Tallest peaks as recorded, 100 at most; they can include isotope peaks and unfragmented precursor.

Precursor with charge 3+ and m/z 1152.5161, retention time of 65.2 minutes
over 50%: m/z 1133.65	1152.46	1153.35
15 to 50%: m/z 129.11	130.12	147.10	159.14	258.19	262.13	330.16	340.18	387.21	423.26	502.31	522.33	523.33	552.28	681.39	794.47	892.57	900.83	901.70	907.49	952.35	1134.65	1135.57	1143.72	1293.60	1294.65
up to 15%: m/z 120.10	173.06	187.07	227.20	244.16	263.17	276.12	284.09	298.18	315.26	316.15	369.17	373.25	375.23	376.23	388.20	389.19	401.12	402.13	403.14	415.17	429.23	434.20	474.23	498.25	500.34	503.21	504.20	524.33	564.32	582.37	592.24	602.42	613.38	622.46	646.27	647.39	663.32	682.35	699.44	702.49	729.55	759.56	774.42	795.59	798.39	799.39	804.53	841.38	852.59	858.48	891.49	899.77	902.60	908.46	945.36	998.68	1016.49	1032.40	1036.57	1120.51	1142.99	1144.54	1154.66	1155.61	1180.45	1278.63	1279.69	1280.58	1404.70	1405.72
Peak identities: 120.10 imm. F | 129.11 y1-H2O | 130.12 y1-NH3 | 147.10 y1 | 159.14 imm. W | 258.19 y2-H2O | 276.12 y2 | 298.18 b2-NH3 | 315.26 b2 | 423.26 y3 | 429.23 b3 | 552.28 y4 | 564.32 a4 | 592.24 b4 | 647.39 y10^2 | 663.32 y5-H2O | 681.39 y5 | 682.35 y5 13C | 794.47 y6 | 795.59 y6 13C | 804.53 b13^2 or b6 | 891.49 b7 | 907.49 y7 | 908.46 y7 13C | 1036.57 y8 | 1120.51 b9 | 1133.65 y9 | 1134.65 y9 13C | 1293.60 y10 | 1294.65 y10 13C | 1404.70 y11-NH3 | 1405.72 y11-NH3 13C
Suggested sequence: WKNYPDSDNTWEAQEGLQC(+57.02)PELIEEFEK
Match confidence: near certain, 99%
Modified residues: carbamidomethylation on C19
Chemical formula: C153H219N37O53S
Share of listed intensity explained: 37%
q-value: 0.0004
Taxon: Exaiptasia diaphana
Neutral mass: 3454.526 Da
Stretches of unproven order: W1-K2, P5-S7, D8-N9, T10-Q18

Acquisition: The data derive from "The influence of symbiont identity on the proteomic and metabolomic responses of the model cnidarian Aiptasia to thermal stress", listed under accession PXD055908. Sample source (organism): Exaiptasia diaphana. Experimental condition: material: host tissue fraction (symbionts removed). Digested with trypsin. Note that the data were acquired on Orbitrap Fusion Lumos with HCD fragmentation. The fragment scans are low resolution (about ±0.5 m/z).